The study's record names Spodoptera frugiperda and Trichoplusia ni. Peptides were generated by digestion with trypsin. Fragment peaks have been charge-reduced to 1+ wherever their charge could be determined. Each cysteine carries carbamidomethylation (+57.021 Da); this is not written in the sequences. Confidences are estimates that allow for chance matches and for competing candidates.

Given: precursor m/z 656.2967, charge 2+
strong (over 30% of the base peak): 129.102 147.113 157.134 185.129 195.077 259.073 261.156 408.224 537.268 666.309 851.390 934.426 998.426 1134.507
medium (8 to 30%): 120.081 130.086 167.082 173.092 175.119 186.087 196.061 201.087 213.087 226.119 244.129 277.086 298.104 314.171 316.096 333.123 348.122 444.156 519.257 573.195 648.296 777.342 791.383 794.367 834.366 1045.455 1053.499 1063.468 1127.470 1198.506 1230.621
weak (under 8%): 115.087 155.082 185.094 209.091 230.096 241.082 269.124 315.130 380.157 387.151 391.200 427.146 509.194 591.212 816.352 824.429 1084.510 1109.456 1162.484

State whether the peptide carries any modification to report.
Yes, report oxidation on M4.

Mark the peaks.
147.113 -> y1+, 261.156 -> y2+, 408.224 -> y3+, 537.268 -> y4+, 666.309 -> y5+, 794.367 -> y6+, 851.390 -> y7+, 998.426 -> y8+, 1127.470 -> y9+, 1198.506 -> y10+, 185.129 -> b2+, 314.171 -> b3+, 129.102 -> y1-H2O+, 130.086 -> y1-NH3+, 244.129 -> y2-NH3+, 391.200 -> y3-NH3+, 519.257 -> y4-H2O+, 648.296 -> y5-H2O+, 777.342 -> y6-NH3+, 834.366 -> y7-NH3+, 934.426 -> y8-CH4SO+, 1063.468 -> y9-CH4SO+, 1109.456 -> y9-H2O+, 1134.507 -> y10-CH4SO+, 157.134 -> a2+, 173.092 -> internal AE-CO, 186.087 -> internal GQ, 201.087 -> internal AE, 259.073 -> internal EM[Oxidation]-H2O, 277.086 -> internal EM[Oxidation], 315.130 -> internal GQE, 333.123 -> internal M[Oxidation]GQ, 348.122 -> internal AEM[Oxidation], 387.151 -> internal QEE, 120.081 -> imm. F

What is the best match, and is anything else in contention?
{"IAEM[Oxidation]GQEEFNK": "99%"}

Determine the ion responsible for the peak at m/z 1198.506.
What appears at m/z 1198.506 is y10+, namely the last 10 residues (AEMGQEEFNK), charge 1+.